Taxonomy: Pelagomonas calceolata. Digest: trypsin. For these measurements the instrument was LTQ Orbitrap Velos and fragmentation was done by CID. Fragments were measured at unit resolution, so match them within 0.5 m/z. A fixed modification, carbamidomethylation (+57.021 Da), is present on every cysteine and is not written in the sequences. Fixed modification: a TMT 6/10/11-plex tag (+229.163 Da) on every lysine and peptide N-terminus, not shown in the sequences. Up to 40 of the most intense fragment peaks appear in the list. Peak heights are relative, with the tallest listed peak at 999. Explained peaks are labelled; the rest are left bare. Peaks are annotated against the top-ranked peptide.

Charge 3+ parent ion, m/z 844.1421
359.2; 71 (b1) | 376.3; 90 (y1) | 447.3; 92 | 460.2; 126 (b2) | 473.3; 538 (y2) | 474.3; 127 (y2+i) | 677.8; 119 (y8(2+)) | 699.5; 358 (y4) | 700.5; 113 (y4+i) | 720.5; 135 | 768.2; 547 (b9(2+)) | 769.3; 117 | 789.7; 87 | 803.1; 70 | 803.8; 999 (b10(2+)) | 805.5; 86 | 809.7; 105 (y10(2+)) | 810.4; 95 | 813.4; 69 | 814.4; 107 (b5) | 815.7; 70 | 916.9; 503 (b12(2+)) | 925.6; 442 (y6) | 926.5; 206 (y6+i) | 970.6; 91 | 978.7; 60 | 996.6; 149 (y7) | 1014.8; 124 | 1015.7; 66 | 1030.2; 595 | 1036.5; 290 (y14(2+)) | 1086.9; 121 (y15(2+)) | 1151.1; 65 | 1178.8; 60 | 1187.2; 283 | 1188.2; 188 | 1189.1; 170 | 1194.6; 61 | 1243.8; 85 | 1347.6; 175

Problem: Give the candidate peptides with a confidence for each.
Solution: ETPAWVTYKAPEPEPK (0.99)

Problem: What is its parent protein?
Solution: Uncharacterized protein (PCAL00307_LOCUS3241, A0A7S4E3U7), residues 182 to 197 (not unique: other genes encoding it, 1).

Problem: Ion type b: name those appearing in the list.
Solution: b1, b2, b5, b9, b10 and b12.

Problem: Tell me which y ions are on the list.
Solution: y1, y2, y4, y6, y7, y8, y10, y14 and y15.

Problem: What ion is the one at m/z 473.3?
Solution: Ion: y2. m/z: 473.3. Corresponds to the last 2 residues (PK), charge 1+.